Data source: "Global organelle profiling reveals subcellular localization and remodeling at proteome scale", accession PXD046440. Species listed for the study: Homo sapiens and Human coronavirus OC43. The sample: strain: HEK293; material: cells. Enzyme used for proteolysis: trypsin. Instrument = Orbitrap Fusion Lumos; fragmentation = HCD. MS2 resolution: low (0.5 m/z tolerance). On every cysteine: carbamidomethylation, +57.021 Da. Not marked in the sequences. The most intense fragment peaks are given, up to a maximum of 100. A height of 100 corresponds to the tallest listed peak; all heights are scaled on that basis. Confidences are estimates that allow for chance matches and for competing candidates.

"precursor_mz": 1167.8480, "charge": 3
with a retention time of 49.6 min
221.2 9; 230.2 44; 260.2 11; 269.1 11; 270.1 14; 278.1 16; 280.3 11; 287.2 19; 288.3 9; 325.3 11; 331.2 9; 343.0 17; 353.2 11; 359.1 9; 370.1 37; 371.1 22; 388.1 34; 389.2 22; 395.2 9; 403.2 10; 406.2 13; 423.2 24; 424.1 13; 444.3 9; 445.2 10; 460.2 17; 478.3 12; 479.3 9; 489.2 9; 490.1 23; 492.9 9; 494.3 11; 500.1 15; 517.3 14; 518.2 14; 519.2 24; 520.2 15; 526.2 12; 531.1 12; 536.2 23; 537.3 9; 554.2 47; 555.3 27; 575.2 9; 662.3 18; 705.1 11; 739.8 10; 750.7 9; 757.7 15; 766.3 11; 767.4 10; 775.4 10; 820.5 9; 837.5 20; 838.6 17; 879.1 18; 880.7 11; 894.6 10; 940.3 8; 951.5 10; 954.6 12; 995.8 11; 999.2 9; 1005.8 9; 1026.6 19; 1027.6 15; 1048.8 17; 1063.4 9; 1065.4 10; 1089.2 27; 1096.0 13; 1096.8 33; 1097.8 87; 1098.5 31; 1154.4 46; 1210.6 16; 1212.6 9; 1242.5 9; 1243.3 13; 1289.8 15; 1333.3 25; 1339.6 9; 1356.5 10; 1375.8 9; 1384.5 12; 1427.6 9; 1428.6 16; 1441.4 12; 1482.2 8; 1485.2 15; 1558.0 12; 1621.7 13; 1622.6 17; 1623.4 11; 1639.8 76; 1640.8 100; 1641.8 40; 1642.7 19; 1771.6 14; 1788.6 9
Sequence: NDGTFSDTSSAIIPSTHMPDANSEFSSGEIQMK
Confidence: 99%
Alternatives: none in contention
Modifications: none
Molecular formula: C146H225N39O57S2
Theoretical neutral mass: 3500.5348 Da
Precursor error: -3.6 ppm
Taxon: Homo sapiens
Measured neutral mass: 3500.522 Da
Residues whose order the peaks leave open: N1-D2, F5-I13, S15-T16, H17-M18, P19-N22, S23-E24, F25-E29, M32-K33
Fragment assignments: b2 (230.2), y2-H2O or y4^2+ (260.2), b3-H2O (269.1), b3-NH3 (270.1), y2 (278.1), b3 (287.2), b4-H2O (370.1), b4 (388.1), y3 (406.2), b5-H2O (517.3), y4 (519.2), y17^2+ (954.6), y9 (1026.6), y9 13C (1027.6), y19^2+ (1048.8), y20^2+ (1096.8), y11 (1242.5), y12-NH3 (1339.6), y13 or b28^2+ (1427.6), y29^2+ (1558.0), y15-H2O (1621.7), y15 (1639.8)